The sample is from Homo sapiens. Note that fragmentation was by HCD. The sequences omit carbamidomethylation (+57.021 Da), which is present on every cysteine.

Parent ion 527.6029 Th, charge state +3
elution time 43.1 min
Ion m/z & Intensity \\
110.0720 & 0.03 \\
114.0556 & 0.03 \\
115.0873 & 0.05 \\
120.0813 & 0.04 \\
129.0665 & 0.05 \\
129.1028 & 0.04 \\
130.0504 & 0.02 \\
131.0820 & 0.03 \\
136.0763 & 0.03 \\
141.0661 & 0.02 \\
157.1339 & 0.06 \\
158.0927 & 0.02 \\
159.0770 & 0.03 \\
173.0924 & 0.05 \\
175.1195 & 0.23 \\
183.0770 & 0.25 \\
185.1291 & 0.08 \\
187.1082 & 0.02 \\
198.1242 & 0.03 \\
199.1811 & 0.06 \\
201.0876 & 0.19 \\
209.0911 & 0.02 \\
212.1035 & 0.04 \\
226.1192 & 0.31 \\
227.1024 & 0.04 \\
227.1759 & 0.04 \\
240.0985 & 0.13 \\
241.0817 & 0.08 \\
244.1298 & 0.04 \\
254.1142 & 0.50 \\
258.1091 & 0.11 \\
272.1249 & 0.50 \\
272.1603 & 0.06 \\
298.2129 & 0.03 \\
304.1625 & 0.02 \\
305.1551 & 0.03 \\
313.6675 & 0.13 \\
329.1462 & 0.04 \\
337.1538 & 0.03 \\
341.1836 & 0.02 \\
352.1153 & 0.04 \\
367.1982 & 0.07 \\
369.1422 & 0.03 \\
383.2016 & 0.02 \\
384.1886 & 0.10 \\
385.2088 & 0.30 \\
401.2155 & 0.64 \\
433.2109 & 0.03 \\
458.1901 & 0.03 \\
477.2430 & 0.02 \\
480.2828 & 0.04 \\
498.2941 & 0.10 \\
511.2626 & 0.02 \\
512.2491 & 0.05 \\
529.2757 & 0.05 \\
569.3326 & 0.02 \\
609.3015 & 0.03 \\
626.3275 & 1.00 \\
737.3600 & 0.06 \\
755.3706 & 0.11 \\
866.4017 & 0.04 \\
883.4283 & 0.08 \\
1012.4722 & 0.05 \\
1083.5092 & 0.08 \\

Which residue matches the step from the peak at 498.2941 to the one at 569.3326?
The peaks are 71.0385 apart, matching alanine (A) with residue mass 71.0371.

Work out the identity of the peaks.
175.1195 y1
304.1625 y2
401.2155 y3
529.2757 y4
626.3275 y5
313.6675 y5++
755.3706 y6
883.4283 y7
1012.4722 y8
1083.5092 y9
114.0556 b1
201.0876 b2
272.1249 b3
385.2088 b4
498.2941 b5
569.3326 b6
158.0927 y1-NH3
383.2016 y3-H2O
384.1886 y3-NH3
511.2626 y4-H2O
512.2491 y4-NH3
609.3015 y5-NH3
305.1551 y5-NH3++
737.3600 y6-H2O
866.4017 y7-NH3
433.2109 y7-H2O++
183.0770 b2-H2O
254.1142 b3-H2O
367.1982 b4-H2O
480.2828 b5-H2O
173.0924 a2
244.1298 a3
131.0820 int. SA-CO
141.0661 int. SA-H2O
157.1339 int. AL-CO
159.0770 int. SA
185.1291 int. AL
198.1242 int. PQ-CO
199.1811 int. LL-CO
209.0911 int. EP-H2O
226.1192 int. PQ
227.1024 int. EP
227.1759 int. LL
240.0985 int. EQ-H2O
258.1091 int. EQ
272.1603 int. SAL
298.2129 int. ALL
329.1462 int. AEQ
458.1901 int. AEQE

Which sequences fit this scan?
(+42.01)-ASALLAEQEPQPER
Probability correct: 0.99

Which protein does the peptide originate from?
Adenylyltransferase and sulfurtransferase MOCS3 (MOCS3, O95396), residues 29 to 42.

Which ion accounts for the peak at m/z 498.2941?
Assignment for m/z 498.2941: b5, i.e. the first 5 residues (ASALL), charge 1+.

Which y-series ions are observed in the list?
y1, y2, y3, y4, y5, y6, y7, y8 and y9.

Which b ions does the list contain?
b1, b2, b3, b4, b5 and b6.